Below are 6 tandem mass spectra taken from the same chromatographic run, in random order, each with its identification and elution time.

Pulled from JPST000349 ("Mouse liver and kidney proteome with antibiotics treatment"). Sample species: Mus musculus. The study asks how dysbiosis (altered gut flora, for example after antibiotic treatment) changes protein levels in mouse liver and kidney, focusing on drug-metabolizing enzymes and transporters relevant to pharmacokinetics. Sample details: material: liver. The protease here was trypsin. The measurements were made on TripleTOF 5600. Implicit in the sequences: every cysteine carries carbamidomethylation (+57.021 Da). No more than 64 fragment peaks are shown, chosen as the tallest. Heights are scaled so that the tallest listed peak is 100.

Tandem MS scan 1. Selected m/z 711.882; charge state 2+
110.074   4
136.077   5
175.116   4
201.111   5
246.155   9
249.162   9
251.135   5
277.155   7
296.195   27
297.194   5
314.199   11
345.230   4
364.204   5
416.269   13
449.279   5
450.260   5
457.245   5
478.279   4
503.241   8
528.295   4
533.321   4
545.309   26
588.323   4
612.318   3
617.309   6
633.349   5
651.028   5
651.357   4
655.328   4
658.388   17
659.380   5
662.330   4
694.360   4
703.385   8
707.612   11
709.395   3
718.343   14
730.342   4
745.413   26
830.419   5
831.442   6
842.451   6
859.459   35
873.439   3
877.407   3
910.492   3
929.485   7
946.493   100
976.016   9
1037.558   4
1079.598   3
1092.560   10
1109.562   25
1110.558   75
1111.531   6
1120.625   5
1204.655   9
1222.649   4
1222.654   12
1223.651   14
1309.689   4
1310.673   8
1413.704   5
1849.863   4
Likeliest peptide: ISIYSNSIEAVAR
Confidence: 0.99
Lower-ranked matches: none
Assignments:
136.08: Y immonium
175.12: y1
246.16: y2
249.16: int(IY-CO)
277.16: int(IY)
296.20: b3-H2O
345.23: y3
364.20: y7-H2O^2
416.27: y4
545.31: y5
658.39: y6
745.41: y7
842.45: y8-NH3
859.46: y8
929.49: y9-NH3
946.49: y9
1109.56: y10
1204.66: y11-H2O
1222.65: y11
1309.69: y12
RT: 44.3 min

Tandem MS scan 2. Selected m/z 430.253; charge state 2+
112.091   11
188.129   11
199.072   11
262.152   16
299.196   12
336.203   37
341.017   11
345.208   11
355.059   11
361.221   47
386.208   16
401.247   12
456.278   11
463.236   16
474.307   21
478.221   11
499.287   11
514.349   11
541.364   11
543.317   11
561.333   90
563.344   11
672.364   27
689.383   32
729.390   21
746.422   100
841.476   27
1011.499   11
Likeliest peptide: LGQSLVSR
Confidence: 0.99
Lower-ranked matches: none
Assignments:
262.15: y2
361.22: y3
386.21: b4
474.31: y4
499.29: b5
543.32: y5-H2O
561.33: y5
672.36: y6-NH3
689.38: y6
729.39: y7-NH3
746.42: y7
RT: 22.4 min

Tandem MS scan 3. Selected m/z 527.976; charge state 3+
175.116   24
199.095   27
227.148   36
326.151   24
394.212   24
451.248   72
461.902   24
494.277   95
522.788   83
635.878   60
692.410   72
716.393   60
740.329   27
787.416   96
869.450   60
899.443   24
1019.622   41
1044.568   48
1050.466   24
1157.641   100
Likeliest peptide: TPILLGSLAHQIYR
Confidence: 0.99
Lower-ranked matches: none
Assignments:
175.12: y1
394.21: y6^2
494.28: y8^2
522.79: y9^2
635.88: y11^2
692.41: y12^2
716.39: y5
787.42: y6
1044.57: y9
1157.64: y10
RT: 51.1 min

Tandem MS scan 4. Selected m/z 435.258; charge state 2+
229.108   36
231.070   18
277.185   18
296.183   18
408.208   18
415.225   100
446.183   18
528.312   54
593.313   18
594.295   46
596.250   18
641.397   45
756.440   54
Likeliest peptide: LDLLGNPK
Confidence: 0.99
Lower-ranked matches: none
Assignments:
415.23: y4
528.31: y5
641.40: y6
756.44: y7
RT: 35.4 min

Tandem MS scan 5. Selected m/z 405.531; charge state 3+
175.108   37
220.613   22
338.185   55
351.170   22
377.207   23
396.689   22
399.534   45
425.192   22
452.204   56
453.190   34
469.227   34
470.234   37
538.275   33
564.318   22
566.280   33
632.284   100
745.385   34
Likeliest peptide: QFGHIYMYR
Confidence: 0.99
Lower-ranked matches: none
Assignments:
338.19: y2
399.53: precursor-H2O^3
452.20: b4-H2O
453.19: b4-NH3
469.23: y3
470.23: y7^2
566.28: b5-NH3
632.28: y4
RT: 32.1 min

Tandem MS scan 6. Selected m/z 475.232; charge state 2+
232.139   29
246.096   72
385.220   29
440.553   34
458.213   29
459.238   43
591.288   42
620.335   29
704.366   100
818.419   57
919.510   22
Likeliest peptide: MNLDPFGR
Confidence: 0.99
Lower-ranked matches: none
Assignments:
232.14: y2
459.24: y4-NH3
591.29: y5
704.37: y6
818.42: y7
RT: 45.9 min